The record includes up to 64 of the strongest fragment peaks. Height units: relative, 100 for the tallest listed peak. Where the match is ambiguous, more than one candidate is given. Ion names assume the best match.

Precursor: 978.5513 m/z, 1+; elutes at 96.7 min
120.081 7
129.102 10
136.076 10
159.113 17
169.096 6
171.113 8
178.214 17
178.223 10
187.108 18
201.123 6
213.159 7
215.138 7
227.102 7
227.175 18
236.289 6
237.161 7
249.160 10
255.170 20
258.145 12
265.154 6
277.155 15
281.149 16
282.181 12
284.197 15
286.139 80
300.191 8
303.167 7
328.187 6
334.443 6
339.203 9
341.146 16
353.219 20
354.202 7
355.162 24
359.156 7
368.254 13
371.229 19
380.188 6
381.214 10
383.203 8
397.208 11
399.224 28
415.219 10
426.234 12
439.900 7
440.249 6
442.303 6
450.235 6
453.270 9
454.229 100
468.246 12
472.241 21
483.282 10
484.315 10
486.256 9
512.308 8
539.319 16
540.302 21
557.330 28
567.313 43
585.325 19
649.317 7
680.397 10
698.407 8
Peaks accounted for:
| m/z | ion |
|---|---|
| 281.149 | y2 +YV |
| 187.108 | b2 +SV |
| 300.191 | b3 +L |
| 415.219 | b4 +D |
| 472.241 | b5 +G |
| 585.325 | b6 +L |
| 698.407 | b7 +L |
| 397.208 | b4-18 |
| 454.229 | b5-18 |
| 567.313 | b6-18 |
| 680.397 | b7-18 |
| 159.113 | a2 |
| 557.330 | a6 |
| 284.197 | internal GLL |
| 286.139 | internal LDG |
| 328.187 | internal VLD |
| 399.224 | internal LDGL |
| 136.076 | immonium Y |
Putative IDs:
1. SVLDGLLYV	0.99
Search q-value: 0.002 | Protein: Kelch-like protein 21 (KLHL21, Q9UJP4) | Protein positions: 378-386

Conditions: In terms of species, the sample is from Homo sapiens. Conditions of this sample: extract: HLA-I bound peptides (immunoprecipitation). The experiment did not involve protease digestion of the sample. Instrument: Orbitrap Fusion Lumos; fragmentation: HCD.